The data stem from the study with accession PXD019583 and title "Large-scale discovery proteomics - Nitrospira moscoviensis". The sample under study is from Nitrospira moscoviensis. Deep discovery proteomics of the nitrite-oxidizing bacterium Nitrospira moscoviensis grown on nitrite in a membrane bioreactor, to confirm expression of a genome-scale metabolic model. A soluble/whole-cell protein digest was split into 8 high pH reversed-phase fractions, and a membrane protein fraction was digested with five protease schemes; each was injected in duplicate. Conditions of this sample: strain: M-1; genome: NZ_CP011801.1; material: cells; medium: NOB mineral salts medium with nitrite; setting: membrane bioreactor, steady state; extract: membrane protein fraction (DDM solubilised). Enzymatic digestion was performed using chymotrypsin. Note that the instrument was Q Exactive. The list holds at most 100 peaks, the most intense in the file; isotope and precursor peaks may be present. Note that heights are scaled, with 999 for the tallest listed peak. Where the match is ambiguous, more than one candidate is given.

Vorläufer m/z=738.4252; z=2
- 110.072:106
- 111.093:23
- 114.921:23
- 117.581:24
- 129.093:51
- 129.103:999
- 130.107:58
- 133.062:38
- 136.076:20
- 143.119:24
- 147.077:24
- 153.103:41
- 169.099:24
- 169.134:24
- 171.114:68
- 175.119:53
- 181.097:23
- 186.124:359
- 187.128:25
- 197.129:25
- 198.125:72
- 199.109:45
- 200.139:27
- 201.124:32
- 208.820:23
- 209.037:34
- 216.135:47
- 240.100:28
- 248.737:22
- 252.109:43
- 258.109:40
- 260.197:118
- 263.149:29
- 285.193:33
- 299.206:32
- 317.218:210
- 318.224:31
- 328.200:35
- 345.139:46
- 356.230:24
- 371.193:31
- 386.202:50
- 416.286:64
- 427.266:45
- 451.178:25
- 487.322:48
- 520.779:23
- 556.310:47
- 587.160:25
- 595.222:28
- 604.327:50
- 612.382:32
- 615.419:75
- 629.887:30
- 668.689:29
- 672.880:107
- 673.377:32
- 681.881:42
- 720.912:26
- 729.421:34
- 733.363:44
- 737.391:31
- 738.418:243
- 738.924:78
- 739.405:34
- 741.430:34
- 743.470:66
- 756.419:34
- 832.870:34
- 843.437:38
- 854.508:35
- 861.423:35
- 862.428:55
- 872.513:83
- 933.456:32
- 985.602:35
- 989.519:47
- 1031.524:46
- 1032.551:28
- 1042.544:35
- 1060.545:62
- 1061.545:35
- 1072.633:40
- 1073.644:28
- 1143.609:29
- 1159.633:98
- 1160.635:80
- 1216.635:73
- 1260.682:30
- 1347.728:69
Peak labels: [(198.125, "b2-H2O"), (199.109, "b2-NH3"), (216.135, "b2"), (258.109, "internal EGA"), (260.197, "y2"), (285.193, "internal VGK"), (299.206, "y3-H2O"), (317.218, "y3"), (318.224, "y3 iso1"), (356.230, "internal KAVG"), (371.193, "internal IEGA"), (386.202, "b4-H2O"), (416.286, "y4"), (487.322, "y5"), (604.327, "b6"), (615.419, "y6"), (672.880, "b14 2+"), (673.377, "b14 2+ iso1"), (729.421, "p-H2O 2+"), (733.363, "b7"), (738.418, "p 2+"), (738.924, "p 2+ iso1"), (743.470, "y8"), (843.437, "b9-H2O"), (854.508, "y9-H2O"), (861.423, "b9"), (872.513, "y9"), (985.602, "y10"), (989.519, "b10"), (1042.544, "b11-H2O"), (1060.545, "b11"), (1061.545, "b11 iso1"), (1072.633, "y11"), (1073.644, "y11 iso1"), (1159.633, "b12"), (1160.635, "b12 iso1"), (1216.635, "b13"), (1347.728, "y14")]
Proposed peptide: KSTSSIEGAKAVGKL (confidence 99%)
Elemental formula: C63H114N18O22
Source protein: Large ribosomal subunit protein uL18 (rplR, A0A0K2G9N2)
Position in protein: 67-81
Species: Nitrospira moscoviensis
Precursor neutral mass: 1474.836 Da